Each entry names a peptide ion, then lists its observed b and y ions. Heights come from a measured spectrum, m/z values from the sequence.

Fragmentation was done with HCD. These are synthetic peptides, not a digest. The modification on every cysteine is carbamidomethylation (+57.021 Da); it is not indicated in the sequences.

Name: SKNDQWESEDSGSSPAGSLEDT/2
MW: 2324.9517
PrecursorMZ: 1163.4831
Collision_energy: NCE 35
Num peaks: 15
120.066 35 y1
216.134 39 b2
235.092 37 y2
330.177 39 b3
445.204 55 b4
573.263 46 b5
759.342 29 b6
789.362 100 y8
853.350 9 b16++
876.395 15 y9
888.385 29 b7
975.417 16 b8
1104.459 17 b9
1219.486 12 b10
1537.604 12 b14

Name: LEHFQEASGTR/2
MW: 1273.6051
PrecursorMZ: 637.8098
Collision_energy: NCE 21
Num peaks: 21
175.119 2 y1
243.134 3 b2
276.167 1 y2
333.188 2 y3
380.193 15 b3
420.220 4 y4
448.217 1 y8++
491.257 5 y5
516.747 100 y9++
527.261 7 b4
581.268 9 y10++
620.300 21 y6
655.320 5 b5
748.358 13 y7
784.362 4 b6
855.400 2 b7
895.427 16 y8
942.432 1 b8
999.453 1 b9
1032.486 4 y9
1100.501 1 b10

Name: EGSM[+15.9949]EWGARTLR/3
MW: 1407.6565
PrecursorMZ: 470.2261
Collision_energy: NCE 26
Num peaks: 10
175.119 2 y1
273.180 2 y4++
308.698 5 y5++
337.209 67 y6++
389.251 1 y3
430.248 84 y7++
494.770 100 y8++
568.287 24 y9++
611.803 19 y10++
640.314 18 y11++

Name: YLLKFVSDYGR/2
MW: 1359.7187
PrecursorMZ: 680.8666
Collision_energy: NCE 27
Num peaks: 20
175.119 2 y1
232.140 1 y2
277.155 52 b2
390.239 15 b3
395.204 33 y3
486.251 27 y8++
510.231 4 y4
518.334 6 b4
542.793 40 y9++
597.263 25 y5
599.335 11 y10++
665.402 15 b5
696.331 40 y6
764.471 10 b6
843.400 100 y7
851.503 1 b7
966.529 11 b8
971.495 36 y8
1084.579 22 y9
1186.614 1 b10

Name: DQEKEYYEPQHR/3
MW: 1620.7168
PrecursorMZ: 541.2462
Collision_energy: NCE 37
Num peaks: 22
156.593 1 y2++
175.119 16 y1
244.093 12 b2
269.148 22 y4++
312.178 14 y2
315.640 1 b5++
373.135 7 b3
415.201 1 y6++
440.236 14 y3
496.733 1 y7++
501.230 3 b4
537.289 100 y4
625.302 2 y9++
630.273 12 b5
666.332 13 y5
689.823 1 y10++
793.336 16 b6
829.395 7 y6
956.400 3 b7
992.458 4 y7
1085.442 1 b8
1121.501 3 y8

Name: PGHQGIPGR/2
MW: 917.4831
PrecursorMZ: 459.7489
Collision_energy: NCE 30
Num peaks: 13
155.081 18 b2
175.119 13 y1
239.114 7 b5++
292.140 22 b3
329.193 37 y3
382.712 100 y7++
411.222 30 y8++
420.199 23 b4
477.220 6 b5
499.299 59 y5
590.305 17 b6
627.357 60 y6
821.438 12 y8

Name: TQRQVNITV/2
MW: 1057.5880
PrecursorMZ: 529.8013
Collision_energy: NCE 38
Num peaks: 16
118.086 11 y1
219.134 44 y2
230.114 6 b2
257.640 5 b4++
307.174 5 b5++
332.218 1 y3
364.196 15 b6++
386.215 13 b3
420.738 4 b7++
471.262 2 b8++
514.273 18 b4
613.342 26 b5
727.385 100 b6
829.489 3 y7
840.469 12 b7
941.516 2 b8

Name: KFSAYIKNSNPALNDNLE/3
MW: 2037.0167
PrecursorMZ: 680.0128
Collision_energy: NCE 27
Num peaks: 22
148.060 50 y1
261.145 27 y2
276.171 4 b2
363.203 3 b3
375.187 2 y3
434.240 4 b4
476.766 2 b8++
490.214 2 y4
520.282 5 b9++
577.304 25 b10++
597.303 12 b5
661.349 38 b12++
710.387 23 b6
717.891 32 b13++
774.912 18 b14++
832.426 46 b15++
838.482 4 b7
881.934 7 y16++
885.431 4 y8
889.447 100 b16++
945.989 15 b17++
1153.600 6 b10